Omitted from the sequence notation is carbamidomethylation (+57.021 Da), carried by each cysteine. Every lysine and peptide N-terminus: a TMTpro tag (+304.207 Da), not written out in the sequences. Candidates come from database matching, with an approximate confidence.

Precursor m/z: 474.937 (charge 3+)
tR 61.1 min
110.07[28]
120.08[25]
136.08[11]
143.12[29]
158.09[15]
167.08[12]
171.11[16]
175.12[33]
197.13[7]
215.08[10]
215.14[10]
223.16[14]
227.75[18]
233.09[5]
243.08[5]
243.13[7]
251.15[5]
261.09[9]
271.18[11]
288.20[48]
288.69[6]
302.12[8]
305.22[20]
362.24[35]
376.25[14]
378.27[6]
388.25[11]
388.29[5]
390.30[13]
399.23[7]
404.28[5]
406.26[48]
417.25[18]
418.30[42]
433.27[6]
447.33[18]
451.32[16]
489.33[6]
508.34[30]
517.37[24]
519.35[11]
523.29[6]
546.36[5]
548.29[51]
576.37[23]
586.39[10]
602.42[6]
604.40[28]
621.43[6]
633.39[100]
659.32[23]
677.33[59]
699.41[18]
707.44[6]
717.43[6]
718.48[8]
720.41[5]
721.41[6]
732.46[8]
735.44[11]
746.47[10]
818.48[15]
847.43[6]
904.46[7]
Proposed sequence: TLGGLEMELR [0.99]
Modified residues: only the fixed ones
Elemental formula: C55[13C]7H108N14[15N]2O19S
Calculated mass: 1421.7873 Da
Explained intensity: 54%
Protein: Hypoxia up-regulated protein 1 (HYOU1, Q9Y4L1)
Organism: Homo sapiens
Neutral mass: 1421.789 Da
Marked peaks:
* 143.12 = int LG-CO
* 158.09 = y(1)-NH3
* 171.11 = int LG
* 175.12 = y(1)
* 215.14 = int LE-CO
* 233.09 = int EM-CO
* 243.08 = int EM-H2O
* 243.13 = int LE
* 261.09 = int EM
* 271.18 = y(2)-NH3
* 288.20 = y(2)
* 305.22 = whole tag
* 378.27 = a(1)
* 399.23 = y(3)-H2O
* 406.26 = b(1)
* 417.25 = y(3)
* 519.35 = b(2)
* 548.29 = y(4)
* 576.37 = b(3)
* 633.39 = b(4)
* 659.32 = y(5)-H2O
* 677.33 = y(5)
* 718.48 = a(5)
* 746.47 = b(5)
* 847.43 = y(7)
* 904.46 = y(8)

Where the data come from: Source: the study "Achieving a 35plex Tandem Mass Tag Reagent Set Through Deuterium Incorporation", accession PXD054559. The sample comes from Homo sapiens. Sample details: material: cells. The proteins had been digested by trypsin. These are HCD spectra.